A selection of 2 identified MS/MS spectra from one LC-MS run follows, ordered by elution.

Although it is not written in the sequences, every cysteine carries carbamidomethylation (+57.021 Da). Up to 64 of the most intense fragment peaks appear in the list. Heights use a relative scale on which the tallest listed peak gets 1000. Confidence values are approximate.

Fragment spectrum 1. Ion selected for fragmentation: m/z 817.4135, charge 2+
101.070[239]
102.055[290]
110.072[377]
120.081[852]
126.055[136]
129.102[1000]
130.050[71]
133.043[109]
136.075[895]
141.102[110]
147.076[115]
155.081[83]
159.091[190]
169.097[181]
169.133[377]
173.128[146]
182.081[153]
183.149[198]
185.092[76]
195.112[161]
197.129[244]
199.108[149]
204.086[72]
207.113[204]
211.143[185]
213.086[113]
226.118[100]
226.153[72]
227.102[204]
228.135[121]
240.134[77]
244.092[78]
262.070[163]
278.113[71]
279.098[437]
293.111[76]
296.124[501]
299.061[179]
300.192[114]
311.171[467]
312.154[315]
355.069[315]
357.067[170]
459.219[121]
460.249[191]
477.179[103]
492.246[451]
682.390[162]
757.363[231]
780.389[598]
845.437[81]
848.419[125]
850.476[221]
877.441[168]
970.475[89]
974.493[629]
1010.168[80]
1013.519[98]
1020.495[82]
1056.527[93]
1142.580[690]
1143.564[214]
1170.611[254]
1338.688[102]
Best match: APPPPPPPVYEPVNY (probable)
Modified residues: none; Elemental formula: C80H112N16O21; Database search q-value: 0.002; From protein: Ezrin (Ezr, P26040); Species: Mus musculus
Annotation: 136.075 imm. Y; 1142.580 b11; 296.124 y2; 311.171 internal PVN; 492.246 y4; 279.098 y2-NH3; 102.055 imm. E; 850.476 b9; 460.249 b5; 169.097 b2; 182.081 y1; 141.102 a2; 1338.688 b13; 278.113 y2-H2O

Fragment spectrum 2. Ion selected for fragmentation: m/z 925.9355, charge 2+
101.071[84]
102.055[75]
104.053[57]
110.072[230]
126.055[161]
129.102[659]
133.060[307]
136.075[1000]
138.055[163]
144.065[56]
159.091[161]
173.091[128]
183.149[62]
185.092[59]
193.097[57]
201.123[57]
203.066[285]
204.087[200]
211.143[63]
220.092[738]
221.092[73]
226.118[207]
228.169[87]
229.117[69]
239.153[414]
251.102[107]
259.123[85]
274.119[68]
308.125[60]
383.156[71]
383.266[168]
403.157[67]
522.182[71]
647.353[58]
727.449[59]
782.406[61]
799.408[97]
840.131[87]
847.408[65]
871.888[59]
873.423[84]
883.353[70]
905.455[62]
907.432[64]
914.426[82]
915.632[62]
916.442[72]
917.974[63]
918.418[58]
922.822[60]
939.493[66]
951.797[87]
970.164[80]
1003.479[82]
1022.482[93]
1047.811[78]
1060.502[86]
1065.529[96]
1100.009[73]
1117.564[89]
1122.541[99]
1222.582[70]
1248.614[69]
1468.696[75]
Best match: VKLISWYDNEYGYSN (probable)
Modified residues: none; Elemental formula: C86H119N19O27; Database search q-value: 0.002
Annotation: 136.075 imm. Y; 220.092 y2; 133.060 y1; 203.066 y2-NH3; 159.091 imm. W; 228.169 b2; 1468.696 b12; 102.055 imm. E; 522.182 internal YDNE; 383.156 y3; 1248.614 b10; 211.143 b2-NH3; 308.125 internal GYS; 727.449 b6

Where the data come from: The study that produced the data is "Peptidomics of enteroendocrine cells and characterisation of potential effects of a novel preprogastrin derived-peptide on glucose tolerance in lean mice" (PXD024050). Organism(s): Mus musculus. Note that the peptides were measured with no protease digestion. Measured on Q Exactive.